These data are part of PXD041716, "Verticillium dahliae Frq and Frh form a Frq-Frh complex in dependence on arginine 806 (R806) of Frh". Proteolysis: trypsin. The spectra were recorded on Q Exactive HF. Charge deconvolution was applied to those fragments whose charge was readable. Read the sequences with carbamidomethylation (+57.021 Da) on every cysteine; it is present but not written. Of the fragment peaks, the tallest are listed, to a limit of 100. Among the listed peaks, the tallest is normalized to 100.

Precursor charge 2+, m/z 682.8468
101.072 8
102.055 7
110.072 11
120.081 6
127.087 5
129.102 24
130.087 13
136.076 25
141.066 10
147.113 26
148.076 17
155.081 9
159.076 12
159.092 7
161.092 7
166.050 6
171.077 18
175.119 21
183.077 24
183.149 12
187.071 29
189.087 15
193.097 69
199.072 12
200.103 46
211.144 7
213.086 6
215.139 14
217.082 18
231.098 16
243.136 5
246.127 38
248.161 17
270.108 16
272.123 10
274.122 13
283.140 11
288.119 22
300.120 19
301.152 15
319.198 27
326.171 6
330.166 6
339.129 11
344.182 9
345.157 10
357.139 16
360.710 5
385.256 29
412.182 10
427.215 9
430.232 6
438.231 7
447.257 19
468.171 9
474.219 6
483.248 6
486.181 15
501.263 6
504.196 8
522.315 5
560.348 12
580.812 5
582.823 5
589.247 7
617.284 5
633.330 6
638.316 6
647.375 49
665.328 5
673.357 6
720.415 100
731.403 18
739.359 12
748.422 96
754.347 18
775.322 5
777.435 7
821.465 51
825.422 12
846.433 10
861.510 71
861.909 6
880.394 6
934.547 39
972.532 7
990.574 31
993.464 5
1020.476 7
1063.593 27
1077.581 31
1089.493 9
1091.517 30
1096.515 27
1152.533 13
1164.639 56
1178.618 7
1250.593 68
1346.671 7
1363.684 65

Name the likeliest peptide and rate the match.
ADTSELTSLQATK
Assignment confidence: confident

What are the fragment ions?
101.07 imm Q, 102.06 imm E, 129.10 y1-H2O, 130.09 y1-NH3, 147.11 y1, 159.08 a2, 187.07 b2, 248.16 y2, 270.11 b3-H2O, 283.14 internal-QAT-H2O, 288.12 b3, 301.15 internal-QAT, 319.20 y3, 326.17 internal-ELT-H2O, 330.17 internal-SEL, 344.18 internal-ELT, 357.14 b4-H2O, 430.23 y4-NH3, 447.26 y4, 486.18 b5-H2O, 504.20 b5, 560.35 y5, 580.81 y11-H2O++, 617.28 b6, 647.38 y6, 731.40 y7-NH3, 748.42 y7, 861.51 y8, 972.53 y9-H2O, 1077.58 y10, 1178.62 y11

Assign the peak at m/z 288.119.
m/z 288.119 is due to b3, that is, the first 3 residues (ADT), charge 1+.

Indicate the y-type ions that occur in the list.
y1, y2, y3, y4, y5, y6, y7, y8, y10 and y11.

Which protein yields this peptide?
Viral A-type inclusion protein repeat domain-containing protein (BJF96_g9409, A0AA44W9C7), residues 924 to 936 (other genes whose proteins hold it: 1).